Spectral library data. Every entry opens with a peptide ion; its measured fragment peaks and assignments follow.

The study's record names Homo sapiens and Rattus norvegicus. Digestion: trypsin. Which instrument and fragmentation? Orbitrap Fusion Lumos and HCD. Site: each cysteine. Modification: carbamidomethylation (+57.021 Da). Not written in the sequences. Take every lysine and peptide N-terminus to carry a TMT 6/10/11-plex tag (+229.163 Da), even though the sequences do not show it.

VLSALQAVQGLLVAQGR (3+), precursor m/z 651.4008
101.072 8 imm. Q
149.046 6
167.057 19
178.336 26
178.342 15
203.059 7
221.086 5
221.097 26
225.045 19
230.172 39 whole tag
239.097 26
239.108 7
247.198 21
248.182 17
256.152 6
267.899 7
285.012 15
293.036 8
299.064 12
341.020 8
355.073 22
357.244 9
359.031 100
418.998 9
429.092 6
431.239 11 y4+
442.327 6 b2+
456.794 6
494.252 21
529.358 7 b3+
530.308 11 y5+
582.386 5 b4-H2O+
600.396 49 b4+
643.394 12 y6+
713.481 24 b5+
813.498 20 y8+
841.539 14 b6+
912.580 14 b7+
924.530 6 y9-NH3+
941.561 15 y9+
Reliability: confident

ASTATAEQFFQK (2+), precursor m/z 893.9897
120.082 10 imm. F
138.056 5
175.120 6
178.340 11
188.161 8
230.172 100 whole tag
248.182 13
262.153 25
273.214 17 a1+
301.209 18 b1+
376.278 27 y1+
388.242 16 b2+
461.295 7 a3+
487.311 5 y2-NH3+
489.290 16 b3+
504.338 16 y2+
509.994 5
510.256 8
532.333 8 a4+
560.330 14 b4+
562.323 6
578.224 6
590.318 6
633.382 6 a5+
643.366 6 b5-H2O+
651.409 12 y3+
661.376 15 b5+
714.402 6 b6-H2O+
722.334 8
723.372 14
732.414 14 b6+
764.455 13
777.380 11
794.407 39
798.479 8 y4+
823.386 57
850.396 12
861.459 17 b7+
876.413 10
989.516 14 b8+
Reliability: confident

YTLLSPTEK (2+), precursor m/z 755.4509
136.077 4 imm. Y
173.151 6
175.157 3
176.161 3
186.154 6
188.161 5
229.168 4
230.172 100 whole tag
248.182 5
339.168 4
345.199 3
365.241 16 a1+
376.278 31 y1+
393.236 30 b1+
450.258 8
458.284 3
466.289 9 a2+
476.274 6 b2-H2O+
477.326 3
494.284 43 b2+
505.321 12 y2+
563.343 6
579.374 12 a3+
589.359 5 b3-H2O+
606.367 6 y3+
607.369 42 b3+
692.459 5 a4+
703.423 47 y4+
720.454 28 b4+
779.493 4 a5+
789.479 5 b5-H2O+
790.455 28 y5+
807.486 19 b5+
831.517 3
903.540 11 y6+
1016.627 4 y7+
1117.675 6 y8+
1351.778 3
1352.781 7
1355.783 6
Reliability: confident